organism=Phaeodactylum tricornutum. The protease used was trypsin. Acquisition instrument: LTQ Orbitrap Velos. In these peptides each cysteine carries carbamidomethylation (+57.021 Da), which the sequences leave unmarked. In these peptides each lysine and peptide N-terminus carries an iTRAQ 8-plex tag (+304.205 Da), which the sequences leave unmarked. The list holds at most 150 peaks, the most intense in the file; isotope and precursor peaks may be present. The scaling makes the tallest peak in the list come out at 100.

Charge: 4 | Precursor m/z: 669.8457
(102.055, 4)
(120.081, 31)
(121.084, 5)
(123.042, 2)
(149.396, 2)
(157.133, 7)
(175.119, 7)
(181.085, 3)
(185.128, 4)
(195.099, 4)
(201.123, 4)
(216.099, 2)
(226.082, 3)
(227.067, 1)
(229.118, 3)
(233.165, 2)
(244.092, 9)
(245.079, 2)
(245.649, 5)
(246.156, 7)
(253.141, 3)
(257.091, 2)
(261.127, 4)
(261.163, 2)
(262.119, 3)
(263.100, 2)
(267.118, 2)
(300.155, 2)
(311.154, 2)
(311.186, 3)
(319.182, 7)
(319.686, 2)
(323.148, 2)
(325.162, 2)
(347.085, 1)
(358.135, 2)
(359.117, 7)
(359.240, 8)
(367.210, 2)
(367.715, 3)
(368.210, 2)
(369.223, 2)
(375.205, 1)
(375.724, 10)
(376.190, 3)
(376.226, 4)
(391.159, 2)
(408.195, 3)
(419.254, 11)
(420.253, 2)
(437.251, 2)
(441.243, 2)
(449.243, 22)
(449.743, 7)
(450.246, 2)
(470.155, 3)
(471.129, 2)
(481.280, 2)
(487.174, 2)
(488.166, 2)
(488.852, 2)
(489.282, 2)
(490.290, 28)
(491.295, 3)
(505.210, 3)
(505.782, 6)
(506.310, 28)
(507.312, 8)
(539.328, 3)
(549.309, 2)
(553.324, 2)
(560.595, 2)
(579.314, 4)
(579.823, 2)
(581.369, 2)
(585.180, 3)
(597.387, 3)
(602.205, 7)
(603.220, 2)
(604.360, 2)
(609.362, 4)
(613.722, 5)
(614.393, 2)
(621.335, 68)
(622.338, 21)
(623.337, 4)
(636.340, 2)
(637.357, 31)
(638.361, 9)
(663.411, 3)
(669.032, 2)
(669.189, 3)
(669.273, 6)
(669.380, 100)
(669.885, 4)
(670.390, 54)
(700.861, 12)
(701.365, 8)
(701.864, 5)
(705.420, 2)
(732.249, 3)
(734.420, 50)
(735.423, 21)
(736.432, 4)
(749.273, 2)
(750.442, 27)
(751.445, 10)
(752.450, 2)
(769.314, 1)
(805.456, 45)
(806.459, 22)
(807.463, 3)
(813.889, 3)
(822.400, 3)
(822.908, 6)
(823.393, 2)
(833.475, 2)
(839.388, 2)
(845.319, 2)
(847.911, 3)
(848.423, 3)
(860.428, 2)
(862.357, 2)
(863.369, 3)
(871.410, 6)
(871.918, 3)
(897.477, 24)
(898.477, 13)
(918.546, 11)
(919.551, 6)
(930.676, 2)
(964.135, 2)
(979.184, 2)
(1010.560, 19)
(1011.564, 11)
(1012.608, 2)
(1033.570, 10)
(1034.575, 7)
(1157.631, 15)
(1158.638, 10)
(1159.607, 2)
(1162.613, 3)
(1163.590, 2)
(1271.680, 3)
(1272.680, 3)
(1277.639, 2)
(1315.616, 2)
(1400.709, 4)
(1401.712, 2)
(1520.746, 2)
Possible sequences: {"NAFLM(+15.99)LFNENEDLAIDFLAR": "confident"}
Theoretical neutral mass: 2675.3572 Da | Mass error: -1.3 ppm | Backbone bonds with an ion: 19 of 19 | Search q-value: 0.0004 | Taxon: Phaeodactylum tricornutum | Neutral mass: 2675.354 Da | Order not shown by the fragments: none
Ion assignments: 175.12 (y1+) | 246.16 (y2+) | 359.24 (y3+) | 506.31 (y4+) | 621.34 (y5+) | 734.42 (y6+) | 367.72 (y6++) | 805.46 (y7+) | 918.55 (y8+) | 1033.57 (y9+) | 1162.61 (y10+) | 419.25 (b1+) | 490.29 (b2+) | 637.36 (b3+) | 750.44 (b4+) | 897.48 (b5+) | 1010.56 (b6+) | 1157.63 (b7+) | 1271.68 (b8+) | 1400.71 (b9+) | 489.28 (y4-NH3+) | 609.36 (a3+) | 157.13 (internal LA-CO) | 185.13 (internal LA) | 201.12 (internal DL-CO) | 216.10 (internal NE-CO) | 226.08 (internal NE-H2O) | 227.07 (internal ED-H2O) | 229.12 (internal DL) | 244.09 (internal NE) | 245.08 (internal ED) | 261.13 (internal LM(+15.99)) | 262.12 (internal FN) | 263.10 (internal DF) | 300.16 (internal DLA) | 358.14 (internal NEN) | 359.12 (internal NED) | 375.21 (internal LFN) | 391.16 (internal FNE) | 408.20 (internal FLM(+15.99)) | 102.06 (Imm-E) | 420.25 (b1+ isotope) | 491.30 (b2+ isotope) | 507.31 (y4+ isotope) | 622.34 (y5+ isotope) | 623.34 (y5+ 2nd isotope) | 638.36 (b3+ isotope) | 735.42 (y6+ isotope) | 736.43 (y6+ 2nd isotope) | 751.45 (b4+ isotope) | 752.45 (b4+ 2nd isotope) | 806.46 (y7+ isotope) | 807.46 (y7+ 2nd isotope) | 898.48 (b5+ isotope) | 919.55 (y8+ isotope) | 1011.56 (b6+ isotope) | 1034.58 (y9+ isotope) | 1158.64 (b7+ isotope) | 1272.68 (b8+ isotope) | 1401.71 (b9+ isotope)